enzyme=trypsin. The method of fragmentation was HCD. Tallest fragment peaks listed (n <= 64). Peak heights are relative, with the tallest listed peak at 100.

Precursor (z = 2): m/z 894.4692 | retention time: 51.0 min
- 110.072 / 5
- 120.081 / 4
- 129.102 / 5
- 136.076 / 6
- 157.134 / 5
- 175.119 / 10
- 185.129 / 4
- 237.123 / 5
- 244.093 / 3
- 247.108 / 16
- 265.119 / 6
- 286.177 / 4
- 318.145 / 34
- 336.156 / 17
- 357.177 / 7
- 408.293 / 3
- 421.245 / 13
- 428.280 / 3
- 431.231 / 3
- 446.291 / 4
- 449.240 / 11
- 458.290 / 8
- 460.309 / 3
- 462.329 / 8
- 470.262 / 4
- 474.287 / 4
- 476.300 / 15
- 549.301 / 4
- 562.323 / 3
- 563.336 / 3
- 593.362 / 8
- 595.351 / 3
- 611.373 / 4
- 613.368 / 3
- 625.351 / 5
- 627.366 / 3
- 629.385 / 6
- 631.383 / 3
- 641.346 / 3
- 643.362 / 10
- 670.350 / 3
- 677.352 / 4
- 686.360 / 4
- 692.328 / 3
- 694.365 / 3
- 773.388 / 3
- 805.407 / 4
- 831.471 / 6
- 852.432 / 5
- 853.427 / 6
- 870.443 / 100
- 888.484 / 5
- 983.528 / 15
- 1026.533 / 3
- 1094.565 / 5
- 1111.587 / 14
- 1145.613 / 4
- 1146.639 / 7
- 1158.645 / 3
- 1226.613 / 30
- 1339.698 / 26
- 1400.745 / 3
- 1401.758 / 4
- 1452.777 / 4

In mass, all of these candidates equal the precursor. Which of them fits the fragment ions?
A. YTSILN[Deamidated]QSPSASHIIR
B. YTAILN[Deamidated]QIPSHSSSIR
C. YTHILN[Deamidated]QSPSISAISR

B fits best.

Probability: 0.99
Matched peaks:
* 175.119 = y1+ +R
* 549.301 = y5+
* 686.360 = y6+ +H
* 773.388 = y7+ +S
* 870.443 = y8+ +P
* 983.528 = y9+ +I
* 1111.587 = y10+ +Q
* 1226.613 = y11+ +N[Deamidated]
* 1339.698 = y12+ +L
* 670.350 = y12++
* 1452.777 = y13+ +I
* 265.119 = b2+ +YT
* 336.156 = b3+ +A
* 449.240 = b4+ +I
* 562.323 = b5+ +L
* 677.352 = b6+ +N[Deamidated]
* 805.407 = b7+ +Q
* 852.432 = y8-H2O+
* 1094.565 = y10-NH3+
* 247.108 = b2-H2O+
* 318.145 = b3-H2O+
* 431.231 = b4-H2O+
* 237.123 = a2+
* 421.245 = a4+
* 157.134 = internal AI-CO
* 185.129 = internal AI
* 244.093 = internal N[Deamidated]Q
* 286.177 = internal TAI
* 357.177 = internal LN[Deamidated]Q
* 470.262 = internal ILN[Deamidated]Q
* 110.072 = imm H
* 136.076 = imm Y